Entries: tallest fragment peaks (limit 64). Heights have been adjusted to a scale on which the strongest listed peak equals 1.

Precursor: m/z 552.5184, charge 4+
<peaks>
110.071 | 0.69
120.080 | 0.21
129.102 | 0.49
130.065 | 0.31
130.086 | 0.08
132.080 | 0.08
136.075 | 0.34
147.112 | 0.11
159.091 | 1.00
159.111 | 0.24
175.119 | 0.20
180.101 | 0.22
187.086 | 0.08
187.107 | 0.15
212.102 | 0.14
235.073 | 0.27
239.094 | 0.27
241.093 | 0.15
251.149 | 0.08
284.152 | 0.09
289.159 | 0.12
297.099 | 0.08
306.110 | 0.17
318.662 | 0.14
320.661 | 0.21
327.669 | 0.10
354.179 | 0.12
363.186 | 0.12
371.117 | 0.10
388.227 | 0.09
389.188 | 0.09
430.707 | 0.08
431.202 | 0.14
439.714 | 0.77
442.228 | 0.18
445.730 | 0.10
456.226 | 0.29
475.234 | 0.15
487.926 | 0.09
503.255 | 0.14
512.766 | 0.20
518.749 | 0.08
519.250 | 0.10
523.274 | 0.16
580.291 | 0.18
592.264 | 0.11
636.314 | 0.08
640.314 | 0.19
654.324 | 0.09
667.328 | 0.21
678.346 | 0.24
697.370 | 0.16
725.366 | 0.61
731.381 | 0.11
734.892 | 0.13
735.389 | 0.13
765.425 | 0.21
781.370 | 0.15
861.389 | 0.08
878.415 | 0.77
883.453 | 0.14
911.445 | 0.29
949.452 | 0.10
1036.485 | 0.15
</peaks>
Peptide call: TRHTASAWLM(+15.99)SAPNSGPHNR (99%)
Mods: oxidation on M10 | Precursor error: -0.2 ppm | Explained intensity: 63% | Cleavages seen: 14 of 19 | Species: Homo sapiens | Measured neutral mass: 2206.044 Da | Order not fixed by the main ion series: T1-A5, P17-H18
Matched peaks:
<peaks>
110.071 | 0.69 <imm H>
120.080 | 0.21 <?>
129.102 | 0.49 <?>
130.065 | 0.31 <?>
130.086 | 0.08 <?>
132.080 | 0.08 <?>
136.075 | 0.34 <?>
147.112 | 0.11 <?>
159.091 | 1.00 <imm W>
159.111 | 0.24 <?>
175.119 | 0.20 <y1>
180.101 | 0.22 <?>
187.086 | 0.08 <?>
187.107 | 0.15 <?>
212.102 | 0.14 <internal-PN>
235.073 | 0.27 <internal-M(+15.99)S>
239.094 | 0.27 <?>
241.093 | 0.15 <?>
251.149 | 0.08 <?>
284.152 | 0.09 <b5++>
289.159 | 0.12 <y2>
297.099 | 0.08 <?>
306.110 | 0.17 <internal-M(+15.99)SA>
318.662 | 0.14 <b6-H2O++>
320.661 | 0.21 <?>
327.669 | 0.10 <b6++>
354.179 | 0.12 <b7-H2O++>
363.186 | 0.12 <b7++>
371.117 | 0.10 <?>
388.227 | 0.09 <?>
389.188 | 0.09 <?>
430.707 | 0.08 <y8-H2O++>
431.202 | 0.14 <y8-NH3++>
439.714 | 0.77 <y8++>
442.228 | 0.18 <?>
445.730 | 0.10 <?>
456.226 | 0.29 <b8++>
475.234 | 0.15 <y9++>
487.926 | 0.09 <?>
503.255 | 0.14 <?>
512.766 | 0.20 <b9++>
518.749 | 0.08 <y10++>
519.250 | 0.10 <y10++ iso1>
523.274 | 0.16 <y4>
580.291 | 0.18 <y5>
592.264 | 0.11 <y11++>
636.314 | 0.08 <b6-H2O>
640.314 | 0.19 <?>
654.324 | 0.09 <b6>
667.328 | 0.21 <y6>
678.346 | 0.24 <?>
697.370 | 0.16 <a7>
725.366 | 0.61 <b7>
731.381 | 0.11 <?>
734.892 | 0.13 <?>
735.389 | 0.13 <?>
765.425 | 0.21 <?>
781.370 | 0.15 <y7>
861.389 | 0.08 <y8-NH3>
878.415 | 0.77 <y8>
883.453 | 0.14 <a8>
911.445 | 0.29 <b8>
949.452 | 0.10 <y9>
1036.485 | 0.15 <y10>
</peaks>
Likely interfering peptide: SVLPRPDLHHDVNR, charge 3, m/z 552.30; its peaks: 187.107 [b2] | 388.227 [y3] | 503.255 [y4] | 640.314 [y5] | 765.425 [b7]

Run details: The sample analysed here came from Homo sapiens. Sample details: material: urine; clinical group: healthy; extract: protein fraction (ultrafiltration retentate, digested); fraction: fraction 7-9; method: LC-MS/MS, Q Exactive. For these spectra the fragmentation method was HCD.